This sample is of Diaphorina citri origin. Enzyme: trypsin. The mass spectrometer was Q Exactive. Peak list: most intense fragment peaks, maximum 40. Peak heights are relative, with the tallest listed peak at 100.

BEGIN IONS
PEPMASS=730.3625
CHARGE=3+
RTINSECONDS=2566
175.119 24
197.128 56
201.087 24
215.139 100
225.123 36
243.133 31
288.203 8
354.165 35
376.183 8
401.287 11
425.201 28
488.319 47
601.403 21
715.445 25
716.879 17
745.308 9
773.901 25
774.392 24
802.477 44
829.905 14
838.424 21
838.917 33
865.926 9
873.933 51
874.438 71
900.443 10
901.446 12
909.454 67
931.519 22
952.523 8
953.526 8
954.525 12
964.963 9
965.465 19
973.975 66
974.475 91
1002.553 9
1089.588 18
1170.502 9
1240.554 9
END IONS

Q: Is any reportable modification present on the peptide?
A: None to report.

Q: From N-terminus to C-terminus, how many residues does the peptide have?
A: Number of residues: 20.

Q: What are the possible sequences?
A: ELEAAEDRADSAESNLSLIR
Reliability: high

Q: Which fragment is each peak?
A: a2+ at 215.14 | y18++ isotope at 974.48 | y16++ isotope at 874.44 | y17++ at 909.45 | y18++ at 973.98 | y16++ at 873.93 | y4+ at 488.32 | y7+ at 802.48 | b2-H2O+ at 225.12 | b3-H2O+ at 354.17 | b2+ at 243.13 | b4-H2O+ at 425.20 | y14++ at 773.90 | y6+ at 715.45 | y1+ at 175.12 | internal-EA at 201.09 | y8+ at 931.52 | y5+ at 601.40 | y18-NH3++ at 965.47 | y10+ at 1089.59 | y15-NH3++ at 829.91 | y3+ at 401.29 | y17-H2O++ at 900.44 | y18-H2O++ at 964.96 | y9+ at 1002.55 | b12-H2O+ at 1240.55 | y2+ at 288.20

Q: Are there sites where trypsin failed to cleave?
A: 1 missed: after R8.

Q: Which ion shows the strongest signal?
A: The ion a2+ accounts for m/z 215.139: the first 2 residues (EL), charge 1+, minus CO.